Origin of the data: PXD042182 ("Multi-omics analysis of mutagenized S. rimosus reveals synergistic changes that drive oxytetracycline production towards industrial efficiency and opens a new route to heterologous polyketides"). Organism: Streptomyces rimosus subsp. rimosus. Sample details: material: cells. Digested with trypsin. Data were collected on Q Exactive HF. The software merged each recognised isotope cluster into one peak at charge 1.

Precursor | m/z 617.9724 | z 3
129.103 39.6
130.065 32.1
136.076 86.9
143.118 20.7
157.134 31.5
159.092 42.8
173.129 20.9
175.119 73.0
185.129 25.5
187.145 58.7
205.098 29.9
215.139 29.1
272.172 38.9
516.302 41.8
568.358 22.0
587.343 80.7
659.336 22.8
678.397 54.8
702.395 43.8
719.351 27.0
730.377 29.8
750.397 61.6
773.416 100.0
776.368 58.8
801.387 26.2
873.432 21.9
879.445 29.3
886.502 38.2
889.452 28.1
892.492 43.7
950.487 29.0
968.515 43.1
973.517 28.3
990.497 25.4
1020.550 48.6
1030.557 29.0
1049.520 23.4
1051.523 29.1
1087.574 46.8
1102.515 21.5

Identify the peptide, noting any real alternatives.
{"KGSGEGWVTAEYAMLPR": "99%"}

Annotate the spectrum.
ion	m/z
imm(Y)	136.076
imm(W)	159.092
y1	175.119
y2	272.172
y4	516.302
y5	587.343
y6	750.397
b8	801.387
y7	879.445
y8	950.487
y9	1051.523
b11	1102.515

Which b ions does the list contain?
b8 and b11.